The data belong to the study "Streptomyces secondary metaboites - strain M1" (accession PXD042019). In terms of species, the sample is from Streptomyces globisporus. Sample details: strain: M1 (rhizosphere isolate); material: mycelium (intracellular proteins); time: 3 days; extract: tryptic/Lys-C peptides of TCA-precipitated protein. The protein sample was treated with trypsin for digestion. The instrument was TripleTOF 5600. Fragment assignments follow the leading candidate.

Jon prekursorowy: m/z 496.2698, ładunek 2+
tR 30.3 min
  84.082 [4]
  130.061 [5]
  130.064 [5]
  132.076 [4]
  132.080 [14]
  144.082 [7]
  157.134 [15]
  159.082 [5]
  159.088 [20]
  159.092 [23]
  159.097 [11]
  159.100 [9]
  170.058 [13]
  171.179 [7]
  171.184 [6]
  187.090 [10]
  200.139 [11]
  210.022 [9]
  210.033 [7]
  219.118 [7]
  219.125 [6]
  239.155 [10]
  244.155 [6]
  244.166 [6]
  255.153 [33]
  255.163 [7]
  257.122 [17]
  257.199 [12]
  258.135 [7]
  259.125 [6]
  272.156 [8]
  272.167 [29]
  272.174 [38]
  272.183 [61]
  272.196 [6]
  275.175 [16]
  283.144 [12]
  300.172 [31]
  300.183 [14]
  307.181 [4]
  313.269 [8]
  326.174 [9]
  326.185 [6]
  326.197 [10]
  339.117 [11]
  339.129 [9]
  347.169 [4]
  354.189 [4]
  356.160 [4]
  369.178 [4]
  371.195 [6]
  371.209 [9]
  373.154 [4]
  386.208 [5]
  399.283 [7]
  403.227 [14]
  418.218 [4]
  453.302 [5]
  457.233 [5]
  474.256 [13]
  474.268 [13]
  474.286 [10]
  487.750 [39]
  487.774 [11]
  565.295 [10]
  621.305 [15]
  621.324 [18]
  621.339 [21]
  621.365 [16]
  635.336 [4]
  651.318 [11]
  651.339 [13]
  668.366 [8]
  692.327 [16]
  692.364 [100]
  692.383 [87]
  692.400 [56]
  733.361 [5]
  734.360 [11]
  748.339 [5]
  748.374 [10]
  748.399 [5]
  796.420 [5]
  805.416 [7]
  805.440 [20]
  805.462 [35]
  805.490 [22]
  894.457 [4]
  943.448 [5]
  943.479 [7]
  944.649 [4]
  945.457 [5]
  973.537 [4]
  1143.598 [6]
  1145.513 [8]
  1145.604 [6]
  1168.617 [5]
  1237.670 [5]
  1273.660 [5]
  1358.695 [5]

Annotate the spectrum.
y2 +QK: 275.175
y3 +Q: 403.227
y4 +A: 474.268
y5 +F: 621.339
y7 +LA: 805.462
b2 +WL: 300.172
b3 +A: 371.209
y3-17: 386.208
a2: 272.174
immonium K-17: 84.082
immonium W: 159.092

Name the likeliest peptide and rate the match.
WLAFAQQK
Match probability: 99%